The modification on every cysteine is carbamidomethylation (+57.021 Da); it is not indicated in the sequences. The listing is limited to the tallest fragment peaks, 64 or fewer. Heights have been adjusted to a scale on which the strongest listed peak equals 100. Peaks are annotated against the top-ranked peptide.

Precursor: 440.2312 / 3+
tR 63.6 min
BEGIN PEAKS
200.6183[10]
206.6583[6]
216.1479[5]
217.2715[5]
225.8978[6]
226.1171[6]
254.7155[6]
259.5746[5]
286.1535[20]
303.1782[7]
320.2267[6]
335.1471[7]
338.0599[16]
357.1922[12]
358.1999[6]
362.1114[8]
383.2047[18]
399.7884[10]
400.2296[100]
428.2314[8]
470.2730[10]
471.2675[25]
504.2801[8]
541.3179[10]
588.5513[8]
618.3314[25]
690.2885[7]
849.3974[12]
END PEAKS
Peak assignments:
y3^2 200.6183
internal PQ 226.1171
b2 286.1535
y2 303.1782
b3 357.1922
y3-NH3 383.2047
y3 400.2296
b4 470.2730
y4 471.2675
b5 541.3179
y5 618.3314
y7 849.3974
Likeliest peptide: VWAIACFAPQR
Estimated probability: 99%
PTMs: only the fixed ones
Chemical formula: C61H91N17O14S
Mass error: +5.0 ppm
Cleavages seen: 8 of 10
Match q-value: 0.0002
From protein: Protein argonaute-2 (AGO2, Q9UKV8)
Taxon: Homo sapiens
Residues whose order the peaks leave open: V1-W2, Q10-R11

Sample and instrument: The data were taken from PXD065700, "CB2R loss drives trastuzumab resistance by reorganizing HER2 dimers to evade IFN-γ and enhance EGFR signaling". Source organism: Homo sapiens. The sample: strain: HEK293T; material: cells; genotype: wild type. Digestion: trypsin. For these measurements the instrument was Q Exactive and fragmentation was done by HCD.